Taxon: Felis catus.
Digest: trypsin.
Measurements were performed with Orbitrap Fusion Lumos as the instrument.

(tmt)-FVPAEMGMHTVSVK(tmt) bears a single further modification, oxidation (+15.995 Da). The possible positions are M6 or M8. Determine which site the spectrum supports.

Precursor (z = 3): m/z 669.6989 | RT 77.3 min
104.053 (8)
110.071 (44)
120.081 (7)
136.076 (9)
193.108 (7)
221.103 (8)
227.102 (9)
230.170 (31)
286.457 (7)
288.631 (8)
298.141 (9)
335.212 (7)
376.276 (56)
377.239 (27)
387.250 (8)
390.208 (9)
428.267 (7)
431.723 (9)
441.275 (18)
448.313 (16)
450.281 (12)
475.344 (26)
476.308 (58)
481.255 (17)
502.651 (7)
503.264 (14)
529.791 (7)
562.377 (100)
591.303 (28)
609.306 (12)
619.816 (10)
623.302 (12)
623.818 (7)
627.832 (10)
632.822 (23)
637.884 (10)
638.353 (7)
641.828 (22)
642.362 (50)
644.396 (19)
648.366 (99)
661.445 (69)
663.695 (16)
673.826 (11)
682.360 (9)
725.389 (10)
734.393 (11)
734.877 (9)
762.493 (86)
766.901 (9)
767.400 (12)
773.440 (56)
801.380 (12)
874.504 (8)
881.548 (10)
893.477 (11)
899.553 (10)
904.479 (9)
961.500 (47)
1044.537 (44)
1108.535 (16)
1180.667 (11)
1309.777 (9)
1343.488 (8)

The modified residue is M8: (tmt)-FVPAEMGM(ox)HTVSVK(tmt). Agreement with b6 at 904.479 and b7 at 961.500 is found for M8 but not for M6.

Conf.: confident
Matched peaks:
376.276 y1
475.344 y2
562.377 y3
661.445 y4
762.493 y5
899.553 y6
450.281 y6++
377.239 b1
476.308 b2
644.396 b4
773.440 b5
904.479 b6
961.500 b7
1108.535 b8
623.302 b9++
673.826 b10++
881.548 y6-H2O
441.275 y6-H2O++
1044.537 b8-CH4SO
448.313 a2
648.366 p-CH4SO+++
663.695 p-H2O+++
298.141 internal PAE
104.053 immonium M
110.071 immonium H
120.081 immonium F
230.170 intact tag